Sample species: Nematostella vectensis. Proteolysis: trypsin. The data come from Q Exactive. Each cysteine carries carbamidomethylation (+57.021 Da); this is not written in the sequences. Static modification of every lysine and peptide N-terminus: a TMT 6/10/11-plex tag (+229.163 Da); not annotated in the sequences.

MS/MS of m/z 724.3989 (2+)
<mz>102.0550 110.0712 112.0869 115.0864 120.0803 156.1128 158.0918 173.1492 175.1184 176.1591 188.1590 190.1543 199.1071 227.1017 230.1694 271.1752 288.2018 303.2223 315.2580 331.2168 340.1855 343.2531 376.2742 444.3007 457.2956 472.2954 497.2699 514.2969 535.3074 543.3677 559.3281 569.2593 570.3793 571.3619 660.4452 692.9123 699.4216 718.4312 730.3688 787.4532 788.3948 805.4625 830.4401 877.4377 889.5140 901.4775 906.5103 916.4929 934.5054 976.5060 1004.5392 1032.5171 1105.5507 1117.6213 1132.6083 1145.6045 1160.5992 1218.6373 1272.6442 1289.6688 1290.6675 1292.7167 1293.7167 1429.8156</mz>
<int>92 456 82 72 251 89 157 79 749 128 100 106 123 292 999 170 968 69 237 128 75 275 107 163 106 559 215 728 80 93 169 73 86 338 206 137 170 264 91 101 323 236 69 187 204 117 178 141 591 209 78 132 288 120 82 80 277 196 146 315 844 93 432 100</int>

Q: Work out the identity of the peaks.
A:
y1 +R	175.1184
y2 +L	288.2018
y4 +PE	514.2969
y6 +SE	730.3688
y7 +F	877.4377
y8 +V	976.5060
y9 +E	1105.5507
b1 +L	343.2531
b2 +E	472.2954
b3 +V	571.3619
b4 +F	718.4312
b5 +S	805.4625
b6 +E	934.5054
b8 +PE	1160.5992
y1-NH3	158.0918
y2-NH3	271.1752
y4-NH3	497.2699
b5-H2O	787.4532
b6-H2O	916.4929
a1	315.2580
a2	444.3007
a3	543.3677
a6	906.5103
a8	1132.6083
int(EP-CO)	199.1071
int(EP)	227.1017
int(PEL)	340.1855
Imm-E	102.0550
Imm-R-NH3	112.0869
Imm-F	120.0803
cleaved tag	230.1694

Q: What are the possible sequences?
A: LEVFSEPELR
How sure: highly likely, 90%

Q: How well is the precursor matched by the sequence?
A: Taking 724.4033 as the calculated m/z, the error equals -6.1 ppm.

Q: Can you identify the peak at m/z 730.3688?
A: The ion y6 gives the peak at m/z 730.3688; it corresponds to the last 6 residues (SEPELR), charge 1+.